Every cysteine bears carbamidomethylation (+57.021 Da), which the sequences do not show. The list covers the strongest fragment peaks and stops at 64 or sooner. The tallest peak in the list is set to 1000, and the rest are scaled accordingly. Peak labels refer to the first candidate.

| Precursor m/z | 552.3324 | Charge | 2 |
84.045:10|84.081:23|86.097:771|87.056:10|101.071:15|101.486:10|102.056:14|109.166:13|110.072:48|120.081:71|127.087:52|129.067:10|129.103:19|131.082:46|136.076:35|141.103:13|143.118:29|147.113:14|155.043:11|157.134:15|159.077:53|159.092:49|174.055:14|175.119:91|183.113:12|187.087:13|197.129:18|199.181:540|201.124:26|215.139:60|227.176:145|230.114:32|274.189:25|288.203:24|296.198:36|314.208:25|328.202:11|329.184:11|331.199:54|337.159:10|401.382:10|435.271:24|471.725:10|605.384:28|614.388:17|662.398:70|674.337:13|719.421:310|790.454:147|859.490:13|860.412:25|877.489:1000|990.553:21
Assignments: 877.489 y9; 86.097 imm(L/I); 199.181 a2; 719.421 y7; 790.454 y8; 227.176 b2; 175.119 y1; 120.081 imm(F); 662.398 y6; 159.077 internal SA; 131.082 internal SA-CO; 296.198 b3-H2O; 201.124 internal IS; 314.208 b3; 435.271 y3; 288.203 y2; 101.071 internal AG-CO; 183.113 internal IS-H2O; 329.184 internal ISAG; 129.067 internal AG
Top candidate: LISAGGGIFLR
Reliability: high
Alternative assignments: n/a
Chemical formula: C51H86N14O13 | Monoisotopic mass: 1102.6499 Da | Precursor mass error: +0.3 ppm | Explained intensity: 82% | Bond coverage: 7 of 10 | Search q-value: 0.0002 | Protein: NAD-specific glutamate dehydrogenase (gdhB, Q9HZE0) | Measured neutral mass: 1102.650 Da

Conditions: The sample under study is from Pseudomonas aeruginosa BWHPSA046. Sample details: strain: PAO1; material: total cell lysate; extract: streptavidin enrichment of desthiobiotin-clicked proteins. The peptides come from proteins digested with trypsin. Instrument = Q Exactive Plus. Multiply charged fragments may be listed at their singly charged m/z, since the data were charge-deconvoluted.